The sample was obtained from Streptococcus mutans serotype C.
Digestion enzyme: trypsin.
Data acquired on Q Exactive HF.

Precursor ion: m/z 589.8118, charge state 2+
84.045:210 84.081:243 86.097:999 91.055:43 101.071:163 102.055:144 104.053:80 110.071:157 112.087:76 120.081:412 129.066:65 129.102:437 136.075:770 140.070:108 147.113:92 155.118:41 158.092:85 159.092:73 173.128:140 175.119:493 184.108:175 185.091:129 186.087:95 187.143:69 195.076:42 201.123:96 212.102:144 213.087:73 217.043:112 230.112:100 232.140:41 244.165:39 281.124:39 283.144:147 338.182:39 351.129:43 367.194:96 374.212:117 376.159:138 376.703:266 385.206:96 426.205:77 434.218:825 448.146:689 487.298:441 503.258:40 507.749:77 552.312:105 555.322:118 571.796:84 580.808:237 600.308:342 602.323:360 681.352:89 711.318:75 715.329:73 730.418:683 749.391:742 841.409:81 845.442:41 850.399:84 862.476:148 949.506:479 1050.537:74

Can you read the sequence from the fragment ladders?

The precursor's neutral mass is 1177.609 Da, given m/z 589.8118 and charge 2+.

The y ions, taken from the C-terminus, build up from water plus a proton (19.018):
y1 175.119: +156.101 = R
y3 374.212: +199.093 = maybe A + Q; order not shown
y4 487.298: +113.086 = L/I
y5 602.323: +115.025 = D
y6 749.391: +147.068 = F
y7 862.476: +113.085 = L/I
y8 949.506: +87.030 = S
Last y -> MH+ (whole peptide): 229.11 = maybe Q + T; order not shown

Reading, N- to C-terminus: <229.11>SLFDL<199.093>R (unresolved stretches are given as masses). Any L could be I.

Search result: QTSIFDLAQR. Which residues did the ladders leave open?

229.11 Da is QT, whose residues add up to 229.106.
199.093 Da is AQ, whose residues add up to 199.096.
The peptide's calculated mass is 1177.609 Da.

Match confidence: 99%
Fragment assignments: 175.119 = y1 +R; 374.212 = y3 +AQ; 487.298 = y4 +L; 602.323 = y5 +D; 749.391 = y6 +F; 862.476 = y7 +I; 949.506 = y8 +S; 230.112 = b2 +QT; 158.092 = y1-NH3; 845.442 = y7-NH3; 212.102 = b2-H2O; 213.087 = b2-NH3; 101.071 = a1; 580.808 = precursor-H2O(2+); 84.045 = imm Q-NH3; 86.097 = imm L/I; 112.087 = imm R-NH3; 120.081 = imm F